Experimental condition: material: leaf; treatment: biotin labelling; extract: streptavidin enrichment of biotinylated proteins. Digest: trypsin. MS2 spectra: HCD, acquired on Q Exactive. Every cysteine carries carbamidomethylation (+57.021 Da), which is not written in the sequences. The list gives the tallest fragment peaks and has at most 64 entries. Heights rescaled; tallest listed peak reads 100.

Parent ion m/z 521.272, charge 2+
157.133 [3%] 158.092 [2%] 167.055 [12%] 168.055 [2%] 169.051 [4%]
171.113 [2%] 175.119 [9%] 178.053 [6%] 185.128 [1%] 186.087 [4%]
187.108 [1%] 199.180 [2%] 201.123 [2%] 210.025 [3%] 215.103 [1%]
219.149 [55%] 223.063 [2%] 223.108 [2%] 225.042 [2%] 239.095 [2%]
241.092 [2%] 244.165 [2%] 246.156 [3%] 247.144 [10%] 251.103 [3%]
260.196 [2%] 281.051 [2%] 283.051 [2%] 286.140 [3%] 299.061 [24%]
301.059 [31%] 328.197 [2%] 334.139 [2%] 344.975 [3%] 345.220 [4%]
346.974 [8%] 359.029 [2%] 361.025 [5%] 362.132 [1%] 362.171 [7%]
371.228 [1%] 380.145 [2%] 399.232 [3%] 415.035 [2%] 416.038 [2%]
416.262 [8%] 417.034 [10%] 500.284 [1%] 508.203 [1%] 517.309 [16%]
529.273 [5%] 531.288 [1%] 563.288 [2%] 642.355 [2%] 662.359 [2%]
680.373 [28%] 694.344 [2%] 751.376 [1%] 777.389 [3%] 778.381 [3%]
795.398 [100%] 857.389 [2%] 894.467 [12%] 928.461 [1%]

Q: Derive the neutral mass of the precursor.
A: First m/z − 1.00728, then × 2: 1040.529 Da.

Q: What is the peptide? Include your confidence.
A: FVDYTAGIR 0.99

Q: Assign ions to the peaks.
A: y1-17 at 158.092, internal GI at 171.113, y1 at 175.119, internal VD-28 at 187.108, internal VD at 215.103, a2 at 219.149, b2 at 247.144, y3-17 at 328.197, y3 at 345.220, internal DYT-18 at 362.132, b3 at 362.171, internal DYT at 380.145, y4-17 at 399.232, y4 at 416.262, y5-17 at 500.284, y5 at 517.309, y6-18 at 662.359, y6 at 680.373, y7-18 at 777.389, y7 at 795.398, y8 at 894.467

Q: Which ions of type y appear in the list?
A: y1, y3, y4, y5, y6, y7 and y8.

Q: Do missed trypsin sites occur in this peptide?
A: No site was missed.

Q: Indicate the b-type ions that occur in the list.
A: b2 and b3.

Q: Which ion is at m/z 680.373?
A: The identity of the m/z 680.373 peak is y6: the last 6 residues (YTAGIR), charge 1+.